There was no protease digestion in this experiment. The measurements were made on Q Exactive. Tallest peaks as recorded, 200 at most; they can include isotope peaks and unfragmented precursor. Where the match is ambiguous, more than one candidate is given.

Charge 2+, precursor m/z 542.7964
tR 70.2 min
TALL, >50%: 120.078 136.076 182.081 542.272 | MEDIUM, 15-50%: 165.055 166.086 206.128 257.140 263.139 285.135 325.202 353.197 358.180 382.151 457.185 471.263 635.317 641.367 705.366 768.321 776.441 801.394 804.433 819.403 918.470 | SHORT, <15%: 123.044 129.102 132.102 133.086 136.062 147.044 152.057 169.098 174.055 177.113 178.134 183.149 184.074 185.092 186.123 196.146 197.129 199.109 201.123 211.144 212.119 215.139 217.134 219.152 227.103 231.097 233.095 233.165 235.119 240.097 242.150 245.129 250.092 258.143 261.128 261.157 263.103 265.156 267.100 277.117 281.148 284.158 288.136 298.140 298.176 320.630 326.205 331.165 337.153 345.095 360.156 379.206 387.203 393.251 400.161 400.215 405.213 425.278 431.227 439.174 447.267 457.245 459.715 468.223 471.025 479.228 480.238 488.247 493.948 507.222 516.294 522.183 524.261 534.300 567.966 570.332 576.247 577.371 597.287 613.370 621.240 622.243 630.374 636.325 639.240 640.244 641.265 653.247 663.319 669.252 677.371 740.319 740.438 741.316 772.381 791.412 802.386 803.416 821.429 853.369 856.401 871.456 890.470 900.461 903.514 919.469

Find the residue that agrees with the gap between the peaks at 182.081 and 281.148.
Gap 99.067: valine (V), residue mass 99.068.

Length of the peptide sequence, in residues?
Its length is 9 residues.

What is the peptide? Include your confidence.
VPIM[Oxidation]LAYVY (prob. 0.99)

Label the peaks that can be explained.
y1: 182.08
y2: 281.15
b2: 197.13
b4: 457.25
b5: 570.33
b6: 641.37
b7: 804.43
b8: 903.51
y2-H2O: 263.14
b4-CH4SO: 393.25
b6-CH4SO: 577.37
b7-CH4SO: 740.44
a6: 613.37
a7: 776.44
imm. Y: 136.08
Likely co-fragmented peptide: KPFDFPSVF (2+), giving y1 166.09, y2 265.16, b4 488.25, b5 635.32, b7 819.40, b8 918.47